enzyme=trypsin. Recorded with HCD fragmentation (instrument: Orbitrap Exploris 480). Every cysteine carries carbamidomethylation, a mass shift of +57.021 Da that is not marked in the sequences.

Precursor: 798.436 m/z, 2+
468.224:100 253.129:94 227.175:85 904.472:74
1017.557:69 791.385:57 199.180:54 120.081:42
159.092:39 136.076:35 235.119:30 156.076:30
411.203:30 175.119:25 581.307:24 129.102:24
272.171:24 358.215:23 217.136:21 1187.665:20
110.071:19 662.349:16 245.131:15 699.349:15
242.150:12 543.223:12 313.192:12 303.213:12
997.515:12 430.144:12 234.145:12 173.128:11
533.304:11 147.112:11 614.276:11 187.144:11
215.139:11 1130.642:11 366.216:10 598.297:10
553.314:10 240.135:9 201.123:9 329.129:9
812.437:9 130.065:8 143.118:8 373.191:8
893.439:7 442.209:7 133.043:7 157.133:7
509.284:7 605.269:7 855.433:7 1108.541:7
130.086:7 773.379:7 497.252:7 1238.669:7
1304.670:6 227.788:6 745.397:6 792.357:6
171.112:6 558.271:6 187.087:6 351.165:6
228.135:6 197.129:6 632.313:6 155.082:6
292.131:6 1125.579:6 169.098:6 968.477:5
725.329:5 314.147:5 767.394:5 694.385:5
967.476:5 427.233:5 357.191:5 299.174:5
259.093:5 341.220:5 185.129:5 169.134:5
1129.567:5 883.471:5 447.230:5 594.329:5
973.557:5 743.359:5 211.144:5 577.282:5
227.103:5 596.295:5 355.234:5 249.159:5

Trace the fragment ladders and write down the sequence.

At charge 2+, a precursor m/z of 798.436 gives a neutral mass of 1594.857 Da.

We read the y series from the C-terminus, starting from water plus a proton (19.018):
y1 156.076: +137.058 = H
y2 253.129: +97.053 = P
y3 366.216: +113.087 = L/I
y4 497.252: +131.036 = M
y5 598.297: +101.045 = T
y6 699.349: +101.052 = T
y7 812.437: +113.088 = L/I
y8 883.471: +71.034 = A
y9 997.515: +114.044 = N
y10 1125.579: +128.064 = Q
y11 1238.669: +113.090 = L/I
From the final y ion to the whole peptide (MH+): 357.20 = a gap of unknown composition

With a proton (1.007) as the starting point, the b ladder from the N-terminus reads:
b2 227.175: +226.168 = maybe L/I + L/I
b3 358.215: +131.040 = M

The steps fix (226.168 Da)MLQNALTTMLPH, where a mass stands for residues that they leave open. Leu and Ile weigh the same, so both are written L.

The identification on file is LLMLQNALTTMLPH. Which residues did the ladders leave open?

LL weighs 226.168, for the gap of 226.168.
Total: 1594.858 Da calculated, 1594.857 Da from the precursor.

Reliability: secure
Peak labels: 110.071: Imm-H, 156.076: y1, 199.180: a2, 227.175: b2, 235.119: y2-H2O, 253.129: y2, 314.147: internal-QNA, 358.215: b3, 366.216: y3, 373.191: internal-MLQ, 447.230: internal-LTTM, 497.252: y4, 598.297: y5, 699.349: y6, 812.437: y7, 883.471: y8, 997.515: y9, 1108.541: y10-NH3, 1125.579: y10, 1238.669: y11